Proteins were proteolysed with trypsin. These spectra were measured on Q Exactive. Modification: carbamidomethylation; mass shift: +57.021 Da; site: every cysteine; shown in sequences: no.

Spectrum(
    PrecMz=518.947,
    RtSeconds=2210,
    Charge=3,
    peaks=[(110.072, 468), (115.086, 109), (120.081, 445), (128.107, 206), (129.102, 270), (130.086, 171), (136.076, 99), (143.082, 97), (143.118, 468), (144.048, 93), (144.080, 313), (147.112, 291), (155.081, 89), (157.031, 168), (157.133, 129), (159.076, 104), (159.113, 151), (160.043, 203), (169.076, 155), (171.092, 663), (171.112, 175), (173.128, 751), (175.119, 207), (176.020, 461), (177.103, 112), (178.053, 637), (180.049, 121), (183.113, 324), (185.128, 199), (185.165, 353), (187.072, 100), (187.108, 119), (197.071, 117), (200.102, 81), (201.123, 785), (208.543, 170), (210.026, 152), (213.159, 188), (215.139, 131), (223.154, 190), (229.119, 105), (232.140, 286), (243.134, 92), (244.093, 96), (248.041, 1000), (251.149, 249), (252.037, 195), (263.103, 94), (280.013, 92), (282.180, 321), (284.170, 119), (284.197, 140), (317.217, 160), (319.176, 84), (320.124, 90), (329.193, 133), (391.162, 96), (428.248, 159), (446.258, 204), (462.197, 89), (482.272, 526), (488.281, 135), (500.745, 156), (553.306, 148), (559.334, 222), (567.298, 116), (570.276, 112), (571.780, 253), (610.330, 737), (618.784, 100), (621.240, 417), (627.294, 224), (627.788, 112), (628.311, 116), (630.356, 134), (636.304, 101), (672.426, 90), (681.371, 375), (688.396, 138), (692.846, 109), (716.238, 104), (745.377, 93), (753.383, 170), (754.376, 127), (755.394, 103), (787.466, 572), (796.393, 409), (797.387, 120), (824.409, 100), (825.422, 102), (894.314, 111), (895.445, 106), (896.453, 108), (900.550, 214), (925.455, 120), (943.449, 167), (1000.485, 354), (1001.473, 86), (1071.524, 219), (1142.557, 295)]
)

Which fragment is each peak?
| m/z | ion |
|---|---|
| 201.123 | b2 |
| 173.128 | a2 |
| 610.330 | y6 |
| 482.272 | y4 |
| 110.072 | imm H |
| 120.081 | imm F |
| 796.393 | y8 |
| 681.371 | y7 |
| 1000.485 | y10 |
| 183.113 | b2-H2O |
| 282.180 | b3-H2O |
| 1142.557 | y12 |
| 147.112 | y1 |
| 129.102 | y1-H2O |
| 571.780 | y12++ |
| 1071.524 | y11 |
| 130.086 | y1-NH3 |
| 500.745 | y10++ |
| 553.306 | y5 |
| 284.197 | internal-VIA |
| 925.455 | y9-H2O |
| 284.170 | y2 |
| 244.093 | internal-DAG |
| 391.162 | internal-AGFD |
| 320.124 | internal-GFD |
| 200.102 | internal-AAG |

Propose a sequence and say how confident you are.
{"VTVIAAGFDAGAPTHK": 0.99}

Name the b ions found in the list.
b2.

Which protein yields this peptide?
Cell division protein FtsZ (ftsZ, A0A9R0NVP3), residues 305 to 320.

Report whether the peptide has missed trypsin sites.
There are none.